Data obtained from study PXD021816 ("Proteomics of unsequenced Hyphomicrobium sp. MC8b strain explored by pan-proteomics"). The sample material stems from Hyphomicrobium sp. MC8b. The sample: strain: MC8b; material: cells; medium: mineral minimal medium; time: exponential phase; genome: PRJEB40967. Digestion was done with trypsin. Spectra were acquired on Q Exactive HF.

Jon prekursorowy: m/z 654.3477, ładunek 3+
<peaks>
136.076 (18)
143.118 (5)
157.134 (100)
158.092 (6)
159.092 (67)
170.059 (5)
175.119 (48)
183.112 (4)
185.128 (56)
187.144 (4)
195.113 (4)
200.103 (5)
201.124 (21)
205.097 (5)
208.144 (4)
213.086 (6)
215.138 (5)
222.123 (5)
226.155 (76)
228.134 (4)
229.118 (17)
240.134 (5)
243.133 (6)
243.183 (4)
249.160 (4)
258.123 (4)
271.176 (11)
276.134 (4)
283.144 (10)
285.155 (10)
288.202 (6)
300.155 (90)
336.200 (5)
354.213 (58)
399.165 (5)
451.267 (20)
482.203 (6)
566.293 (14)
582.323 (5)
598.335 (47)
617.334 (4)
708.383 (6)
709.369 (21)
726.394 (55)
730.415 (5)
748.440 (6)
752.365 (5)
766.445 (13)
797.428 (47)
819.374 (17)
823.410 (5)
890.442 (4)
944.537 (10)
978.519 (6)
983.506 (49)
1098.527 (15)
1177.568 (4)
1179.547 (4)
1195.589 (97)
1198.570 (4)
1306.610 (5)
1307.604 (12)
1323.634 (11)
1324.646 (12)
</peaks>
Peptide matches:
* ALDLPKQPDWAQFYLR: 99%
Calculated mass: 1960.0207 Da
Precursor mass error: +0.3 ppm
Bonds covered: 12 of 15
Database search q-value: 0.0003
Annotation:
<peaks>
136.076 (18) <immonium Y>
143.118 (5) <n/a>
157.134 (100) <a2>
158.092 (6) <y1-NH3>
159.092 (67) <immonium W>
170.059 (5) <n/a>
175.119 (48) <y1>
183.112 (4) <n/a>
185.128 (56) <b2>
187.144 (4) <n/a>
195.113 (4) <n/a>
200.103 (5) <AQ internal>
201.124 (21) <LD-CO internal>
205.097 (5) <n/a>
208.144 (4) <n/a>
213.086 (6) <PD internal>
215.138 (5) <n/a>
222.123 (5) <n/a>
226.155 (76) <PK internal>
228.134 (4) <n/a>
229.118 (17) <LD internal>
240.134 (5) <n/a>
243.133 (6) <n/a>
243.183 (4) <n/a>
249.160 (4) <n/a>
258.123 (4) <WA internal>
271.176 (11) <y2-NH3>
276.134 (4) <QF internal>
283.144 (10) <n/a>
285.155 (10) <n/a>
288.202 (6) <y2>
300.155 (90) <b3>
336.200 (5) <n/a>
354.213 (58) <PKQ internal>
399.165 (5) <PDW internal>
451.267 (20) <y3>
482.203 (6) <n/a>
566.293 (14) <PKQPD internal>
582.323 (5) <n/a>
598.335 (47) <y4>
617.334 (4) <n/a>
708.383 (6) <n/a>
709.369 (21) <y5-NH3>
726.394 (55) <y5>
730.415 (5) <n/a>
748.440 (6) <b7-H2O>
752.365 (5) <n/a>
766.445 (13) <b7>
797.428 (47) <y6>
819.374 (17) <n/a>
823.410 (5) <n/a>
890.442 (4) <n/a>
944.537 (10) <n/a>
978.519 (6) <b9>
983.506 (49) <y7>
1098.527 (15) <y8>
1177.568 (4) <y9-H2O>
1179.547 (4) <n/a>
1195.589 (97) <y9>
1198.570 (4) <n/a>
1306.610 (5) <y10-NH3>
1307.604 (12) <n/a>
1323.634 (11) <y10>
1324.646 (12) <y10 isotope>
</peaks>